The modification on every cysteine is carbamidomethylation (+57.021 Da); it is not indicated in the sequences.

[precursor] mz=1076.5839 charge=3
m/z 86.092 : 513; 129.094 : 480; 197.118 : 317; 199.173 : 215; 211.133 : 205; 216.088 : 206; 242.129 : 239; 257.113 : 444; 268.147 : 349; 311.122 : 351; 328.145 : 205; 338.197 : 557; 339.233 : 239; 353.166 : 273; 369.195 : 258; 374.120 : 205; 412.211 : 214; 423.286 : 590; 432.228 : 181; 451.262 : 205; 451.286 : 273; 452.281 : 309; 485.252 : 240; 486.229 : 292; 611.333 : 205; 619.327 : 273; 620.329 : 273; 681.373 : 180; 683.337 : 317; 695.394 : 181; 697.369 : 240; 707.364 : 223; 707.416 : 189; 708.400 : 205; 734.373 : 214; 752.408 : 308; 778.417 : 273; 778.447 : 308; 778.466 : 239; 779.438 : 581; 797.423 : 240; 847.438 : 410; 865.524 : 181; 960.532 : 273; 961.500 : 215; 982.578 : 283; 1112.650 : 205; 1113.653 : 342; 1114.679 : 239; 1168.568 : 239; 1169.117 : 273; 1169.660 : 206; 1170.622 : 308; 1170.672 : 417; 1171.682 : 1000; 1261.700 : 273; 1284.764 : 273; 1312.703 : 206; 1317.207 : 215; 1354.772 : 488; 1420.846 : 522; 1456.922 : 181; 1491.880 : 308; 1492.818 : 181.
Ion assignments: y11 = 1170.672, y8 = 847.438, b7 = 778.447, y14 = 1491.880, y18++ = 982.578, b4 = 451.286, y9 = 960.532, y22++ = 1169.117, y7 = 734.373, b6 = 707.416
Best match: (-17.03)-QILIQQALGSNDPIVYAHLPIILDEASGKK (prob. 90%)
Formula: C147H239N37O44
Calculated mass: 3226.7602 Da
Precursor mass error: -9.4 ppm
Intensity explained: 15%
Protein: Glutamate--tRNA ligase (gltX, A0AAE5NY66)
Precursor neutral mass: 3226.730 Da
Residues the ladder does not order: Q1-I4, G9-D12, P13-Y16, A17-L19, P20-I21, D24-K30

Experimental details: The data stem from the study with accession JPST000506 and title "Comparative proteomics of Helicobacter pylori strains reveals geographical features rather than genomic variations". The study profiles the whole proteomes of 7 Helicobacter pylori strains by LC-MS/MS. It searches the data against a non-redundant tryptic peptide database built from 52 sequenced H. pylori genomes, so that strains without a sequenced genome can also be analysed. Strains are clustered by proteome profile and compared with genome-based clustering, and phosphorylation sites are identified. Digested with trypsin.